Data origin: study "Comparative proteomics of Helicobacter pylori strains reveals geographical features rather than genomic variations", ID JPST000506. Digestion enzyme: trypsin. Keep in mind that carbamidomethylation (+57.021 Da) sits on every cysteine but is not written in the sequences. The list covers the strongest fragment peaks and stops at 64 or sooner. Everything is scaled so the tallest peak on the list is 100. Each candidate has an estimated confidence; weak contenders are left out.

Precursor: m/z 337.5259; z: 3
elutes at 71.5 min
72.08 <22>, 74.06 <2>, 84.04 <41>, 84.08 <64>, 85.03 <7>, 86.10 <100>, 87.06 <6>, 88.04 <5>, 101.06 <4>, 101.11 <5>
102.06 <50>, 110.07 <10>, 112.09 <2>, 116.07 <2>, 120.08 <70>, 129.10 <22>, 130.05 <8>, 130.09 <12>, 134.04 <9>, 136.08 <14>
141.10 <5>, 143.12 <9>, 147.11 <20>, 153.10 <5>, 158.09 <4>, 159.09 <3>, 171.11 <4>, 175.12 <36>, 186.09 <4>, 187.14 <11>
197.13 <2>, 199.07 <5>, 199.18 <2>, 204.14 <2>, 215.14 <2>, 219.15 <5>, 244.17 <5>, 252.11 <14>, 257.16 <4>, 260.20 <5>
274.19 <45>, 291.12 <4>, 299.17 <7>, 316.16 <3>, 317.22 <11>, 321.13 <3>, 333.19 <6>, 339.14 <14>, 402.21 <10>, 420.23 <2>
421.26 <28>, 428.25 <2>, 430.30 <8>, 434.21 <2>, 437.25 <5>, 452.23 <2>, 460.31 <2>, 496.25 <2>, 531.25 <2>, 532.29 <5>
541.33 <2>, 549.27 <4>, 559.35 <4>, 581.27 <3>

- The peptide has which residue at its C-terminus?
  Lysine (K).

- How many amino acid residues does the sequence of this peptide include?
  The peptide has 9 residues.

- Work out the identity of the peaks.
  147.11,y1 +K
74.06,y1^2
260.20,y2 +I
317.22,y3 +G
430.30,y4 +L
559.35,y5 +E
437.25,y8^2 +NSL
252.11,b2 +HN
339.14,b3 +S
452.23,b4 +L
581.27,b5 +E
129.10,y1-H2O
130.09,y1-NH3
541.33,y5-H2O
428.25,y8-H2O^2
321.13,b3-H2O
434.21,b4-H2O
84.04,immonium E-H2O
84.08,immonium K-NH3
86.10,immonium L/I
87.06,immonium N
101.11,immonium K
102.06,immonium E
110.07,immonium H

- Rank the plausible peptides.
  1) HNSLELGIK (prob. 0.99)

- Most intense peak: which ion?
  You are looking at immonium L/I at m/z 86.10, which corresponds to the immonium ion of leucine or isoleucine.

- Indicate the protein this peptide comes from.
  Outer membrane protein (C2842_07645, A0AAC8SBK7, Helicobacter pylori), residues 203 to 211; number of other genes with the same peptide: 35.